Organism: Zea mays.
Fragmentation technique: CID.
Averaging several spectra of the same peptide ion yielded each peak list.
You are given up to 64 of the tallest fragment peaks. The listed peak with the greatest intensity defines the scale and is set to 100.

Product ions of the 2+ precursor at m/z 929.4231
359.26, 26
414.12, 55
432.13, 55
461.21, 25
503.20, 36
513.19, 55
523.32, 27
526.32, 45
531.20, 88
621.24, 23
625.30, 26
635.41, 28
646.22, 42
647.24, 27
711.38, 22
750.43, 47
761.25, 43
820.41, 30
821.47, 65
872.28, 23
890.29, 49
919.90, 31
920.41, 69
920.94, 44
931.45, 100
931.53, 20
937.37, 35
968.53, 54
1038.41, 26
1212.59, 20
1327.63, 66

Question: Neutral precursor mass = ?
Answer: Result 1856.832 Da; calc: (m/z − 1.00728) × 2.

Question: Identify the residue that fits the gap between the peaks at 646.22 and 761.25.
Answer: Subtraction gives 115.03, which matches the residue mass of aspartate (D) (115.03).

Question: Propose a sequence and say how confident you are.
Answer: SGGDDVDDEFADLYIVK (99%)

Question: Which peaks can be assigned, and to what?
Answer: b6 (531.20) | prec-18(2+) (920.41) | y11 (1327.63) | y7 (821.47) | b6-18 (513.19) | b5-18 (414.12) | b5 (432.13) | y8 (968.53) | b9 (890.29) | y6 (750.43) | b8 (761.25) | b7 (646.22) | a6 (503.20) | y5 (635.41) | y3 (359.26) | b9-18 (872.28) | y10 (1212.59)